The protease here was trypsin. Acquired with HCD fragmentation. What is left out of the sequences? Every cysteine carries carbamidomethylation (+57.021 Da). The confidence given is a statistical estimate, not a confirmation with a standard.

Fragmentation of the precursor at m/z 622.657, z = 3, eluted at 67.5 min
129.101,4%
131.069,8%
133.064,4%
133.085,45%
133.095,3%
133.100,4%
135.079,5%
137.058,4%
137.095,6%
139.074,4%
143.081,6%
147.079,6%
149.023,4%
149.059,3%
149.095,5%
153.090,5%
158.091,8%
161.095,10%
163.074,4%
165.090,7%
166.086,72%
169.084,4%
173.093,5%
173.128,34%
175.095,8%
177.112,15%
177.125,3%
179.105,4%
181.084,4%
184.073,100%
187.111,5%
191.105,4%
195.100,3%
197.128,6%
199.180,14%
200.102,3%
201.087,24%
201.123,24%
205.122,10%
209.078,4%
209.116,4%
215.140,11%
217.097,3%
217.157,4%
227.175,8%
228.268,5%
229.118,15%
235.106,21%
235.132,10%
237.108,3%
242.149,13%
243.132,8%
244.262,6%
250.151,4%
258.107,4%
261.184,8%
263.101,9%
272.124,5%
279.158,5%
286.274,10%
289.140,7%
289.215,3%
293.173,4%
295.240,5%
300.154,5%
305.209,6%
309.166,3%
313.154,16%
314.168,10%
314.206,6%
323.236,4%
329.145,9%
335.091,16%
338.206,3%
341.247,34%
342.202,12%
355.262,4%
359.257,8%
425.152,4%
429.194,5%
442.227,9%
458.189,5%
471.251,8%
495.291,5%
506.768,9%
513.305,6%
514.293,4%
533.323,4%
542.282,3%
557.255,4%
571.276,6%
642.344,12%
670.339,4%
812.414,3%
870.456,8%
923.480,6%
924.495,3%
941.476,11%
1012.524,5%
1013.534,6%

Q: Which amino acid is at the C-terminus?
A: F, phenylalanine.

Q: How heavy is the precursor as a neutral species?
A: The calculation (m/z − 1.00728) × 3 returns 1864.949 Da.

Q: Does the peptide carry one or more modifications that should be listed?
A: No, there is none to report.

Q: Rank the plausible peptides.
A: {"TVIQAEIDAAAELIDFF": "99%"}

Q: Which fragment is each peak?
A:
| m/z | ion |
|---|---|
| 166.086 | y1 |
| 173.128 | a2 |
| 201.123 | b2 |
| 258.107 | int(DAA) |
| 272.124 | int(AAE) |
| 300.154 | int(IDA) |
| 313.154 | y2 |
| 314.168 | int(AEI) |
| 314.206 | b3 |
| 329.145 | int(QAE) |
| 342.202 | int(LID) |
| 429.194 | int(AEID) |
| 442.227 | int(IQAE) |
| 495.291 | b5-H2O |
| 513.305 | b5 |
| 642.344 | b6 |
| 870.456 | b8 |
| 923.480 | b9-H2O |
| 1012.524 | b10 |